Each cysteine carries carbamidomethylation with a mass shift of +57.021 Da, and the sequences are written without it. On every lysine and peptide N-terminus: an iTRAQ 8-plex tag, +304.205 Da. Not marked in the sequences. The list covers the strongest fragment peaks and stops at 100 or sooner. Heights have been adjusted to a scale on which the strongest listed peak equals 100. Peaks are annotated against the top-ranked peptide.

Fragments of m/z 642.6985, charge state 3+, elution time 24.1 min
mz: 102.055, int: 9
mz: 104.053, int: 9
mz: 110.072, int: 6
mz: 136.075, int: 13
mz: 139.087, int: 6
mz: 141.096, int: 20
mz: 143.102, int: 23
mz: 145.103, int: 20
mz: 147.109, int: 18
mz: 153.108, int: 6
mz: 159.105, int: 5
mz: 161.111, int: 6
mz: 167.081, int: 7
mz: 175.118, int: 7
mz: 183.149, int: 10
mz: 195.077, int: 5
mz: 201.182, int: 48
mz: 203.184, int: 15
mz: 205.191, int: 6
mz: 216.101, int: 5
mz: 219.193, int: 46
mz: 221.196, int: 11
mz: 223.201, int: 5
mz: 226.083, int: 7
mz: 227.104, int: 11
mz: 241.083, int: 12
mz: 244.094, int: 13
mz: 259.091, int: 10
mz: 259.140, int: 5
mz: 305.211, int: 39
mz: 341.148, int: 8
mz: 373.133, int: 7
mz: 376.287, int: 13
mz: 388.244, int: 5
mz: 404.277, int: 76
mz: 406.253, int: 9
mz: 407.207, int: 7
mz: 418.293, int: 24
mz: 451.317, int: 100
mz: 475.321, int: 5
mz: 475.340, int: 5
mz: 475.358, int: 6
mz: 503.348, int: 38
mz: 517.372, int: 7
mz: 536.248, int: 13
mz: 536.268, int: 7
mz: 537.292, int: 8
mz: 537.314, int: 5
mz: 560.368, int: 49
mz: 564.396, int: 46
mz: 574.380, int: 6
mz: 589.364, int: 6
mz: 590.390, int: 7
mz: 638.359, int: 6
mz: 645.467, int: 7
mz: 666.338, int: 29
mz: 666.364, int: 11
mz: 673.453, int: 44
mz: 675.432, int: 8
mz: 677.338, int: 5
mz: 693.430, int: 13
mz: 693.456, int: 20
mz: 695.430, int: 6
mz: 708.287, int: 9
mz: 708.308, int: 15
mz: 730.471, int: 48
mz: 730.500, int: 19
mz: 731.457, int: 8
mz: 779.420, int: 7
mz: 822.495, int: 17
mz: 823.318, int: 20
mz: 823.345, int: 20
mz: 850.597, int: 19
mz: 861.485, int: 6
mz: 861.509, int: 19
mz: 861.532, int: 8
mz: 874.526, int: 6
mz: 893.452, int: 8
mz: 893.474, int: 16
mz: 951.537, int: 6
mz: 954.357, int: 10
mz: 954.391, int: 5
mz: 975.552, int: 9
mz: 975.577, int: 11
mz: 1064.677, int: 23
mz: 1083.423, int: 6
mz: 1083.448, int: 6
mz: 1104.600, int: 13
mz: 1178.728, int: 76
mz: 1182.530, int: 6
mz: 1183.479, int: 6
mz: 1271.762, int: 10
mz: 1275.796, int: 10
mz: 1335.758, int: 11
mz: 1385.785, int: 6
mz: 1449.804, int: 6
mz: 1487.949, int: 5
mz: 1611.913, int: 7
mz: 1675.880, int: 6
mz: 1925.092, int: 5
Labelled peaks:
- 451.317: y1
- 404.277: b1
- 560.368: b3
- 730.471: b5
- 564.396: y2
- 673.453: b4
- 305.211: cleaved tag
- 503.348: b2
- 693.456: y3
- 861.509: b6
- 822.495: y4
- 1104.600: b8
- 376.287: a1
- 102.055: imm. E
- 975.552: b7
- 104.053: imm. M
- 675.432: y3-18
- 373.133: internal-NEE
- 475.358: a2
- 951.537: y5
Likeliest peptide: VVGLGMNEEELK
Confidence: very high, 99%
Modifications: only the fixed ones
Chemical formula: C70[13C]14H144N20[15N]2O26S
Monoisotopic mass: 1925.0753 Da
Mass error: -0.9 ppm
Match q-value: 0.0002
Observed mass: 1925.074 Da
Order not fixed by the main ion series: none

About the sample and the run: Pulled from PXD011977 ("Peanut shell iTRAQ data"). Sampled organism(s): Arachis hypogaea. Conditions of this sample: run type: fraction series; material: shell; extract: high-pH reversed-phase peptide fraction; itraq channels: mixed treatment conditions. Proteins were digested with trypsin. Spectrometer: TripleTOF 5600.